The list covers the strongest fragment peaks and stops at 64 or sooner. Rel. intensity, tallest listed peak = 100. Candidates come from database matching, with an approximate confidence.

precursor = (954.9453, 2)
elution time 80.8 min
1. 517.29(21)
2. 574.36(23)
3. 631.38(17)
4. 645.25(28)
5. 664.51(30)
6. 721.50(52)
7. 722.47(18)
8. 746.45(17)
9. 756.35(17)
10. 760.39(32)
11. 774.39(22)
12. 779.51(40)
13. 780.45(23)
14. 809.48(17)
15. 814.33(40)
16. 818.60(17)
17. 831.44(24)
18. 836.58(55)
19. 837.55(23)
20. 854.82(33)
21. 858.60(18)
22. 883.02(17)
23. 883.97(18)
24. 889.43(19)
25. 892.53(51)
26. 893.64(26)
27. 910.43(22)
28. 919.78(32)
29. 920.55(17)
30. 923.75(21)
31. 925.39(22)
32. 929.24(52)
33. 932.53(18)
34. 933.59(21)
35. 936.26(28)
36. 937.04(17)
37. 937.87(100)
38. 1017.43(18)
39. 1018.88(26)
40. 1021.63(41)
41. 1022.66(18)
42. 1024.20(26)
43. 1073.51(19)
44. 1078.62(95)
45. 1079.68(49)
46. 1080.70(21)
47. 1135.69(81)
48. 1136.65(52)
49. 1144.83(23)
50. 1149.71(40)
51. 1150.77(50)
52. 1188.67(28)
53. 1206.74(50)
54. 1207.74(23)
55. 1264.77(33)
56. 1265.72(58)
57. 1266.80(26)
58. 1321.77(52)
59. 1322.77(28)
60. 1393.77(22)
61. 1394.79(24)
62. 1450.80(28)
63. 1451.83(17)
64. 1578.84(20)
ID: SGEGQEDAGE[Carbamidomethyl]LDFSGLLK (confidence 0.20); SGEGQE[Carbamidomethyl]DAGELDFSGLLK (confidence 0.15); SGE[Carbamidomethyl]GQEDAGELDFSGLLK (confidence 0.15); SGEGQED[Carbamidomethyl]AGELDFSGLLK (confidence 0.10)
The fragments leave the site open.
Measured neutral mass: 1907.876 Da
Interpreted peaks (top candidate):
- y9, 1078.62
- y10, 1135.69
- y12, 1321.77
- y10 13C, 1136.65
- y8, 892.53
- y11, 1206.74
- y9 13C, 1079.68
- b9-NH3, 814.33
- y7, 779.51
- y6, 664.51
- y12 13C, 1322.77
- y13, 1450.80
- y11-H2O, 1188.67
- y8 13C, 893.64
- b9, 831.44
- y11 13C, 1207.74
- y7 13C, 780.45
- b8, 774.39
- y5, 517.29
- y14, 1578.84
- b10, 1017.43
- b8-H2O, 756.35
- y16++, 883.02
- y15++, 818.60
- a8, 746.45
- y13 13C, 1451.83

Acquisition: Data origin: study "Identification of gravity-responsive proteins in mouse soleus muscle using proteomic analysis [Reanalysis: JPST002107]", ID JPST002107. The sample was obtained from Mus musculus. Recorded for this sample: strain: C57BL/6J; material: soleus muscle; treatment: hypergravity. Cleaved with trypsin. The instrument in this experiment was LTQ Orbitrap Elite. Fragments were measured at unit resolution, so match them within 0.5 m/z.